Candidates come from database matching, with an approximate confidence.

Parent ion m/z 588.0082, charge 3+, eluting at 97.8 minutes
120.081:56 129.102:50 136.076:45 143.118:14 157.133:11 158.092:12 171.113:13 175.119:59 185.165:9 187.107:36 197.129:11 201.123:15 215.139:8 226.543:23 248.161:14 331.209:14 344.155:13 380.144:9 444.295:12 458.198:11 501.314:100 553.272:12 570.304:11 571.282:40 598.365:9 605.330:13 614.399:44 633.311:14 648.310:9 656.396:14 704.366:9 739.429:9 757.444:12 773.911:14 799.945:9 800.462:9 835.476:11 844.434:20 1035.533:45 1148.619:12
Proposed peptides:
1) KIVDSITYDILGIVGR, probability 0.99
Monoisotopic mass: 1761.0036 Da; Error: -0.5 ppm; Intensity explained: 53%; Protein match: Uncharacterized protein (Ferpe_1672, H9UDY7); Observed mass: 1761.003 Da; Residues whose order the peaks leave open: K1-I6, Y8-D9, V14-G15
Assignments: 136.076 imm. Y, 143.118 internal LG-CO, 158.092 y1-NH3, 171.113 internal LG, 175.119 y1, 197.129 internal IT-H2O, 201.123 internal SI, 215.139 internal IT, 331.209 y3, 380.144 internal TYD, 444.295 y4, 501.314 y5, 614.399 y6, 656.396 b6, 739.429 b7-H2O, 757.444 b7, 1035.533 b9, 1148.619 b10

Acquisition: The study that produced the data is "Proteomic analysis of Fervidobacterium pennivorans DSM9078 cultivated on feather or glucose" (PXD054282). The sample originates from Fervidobacterium pennivorans DSM 9078. Conditions of this sample: strain: DSM 9078; genome: CP003260. Enzyme: trypsin. Spectra from Orbitrap Exploris 480.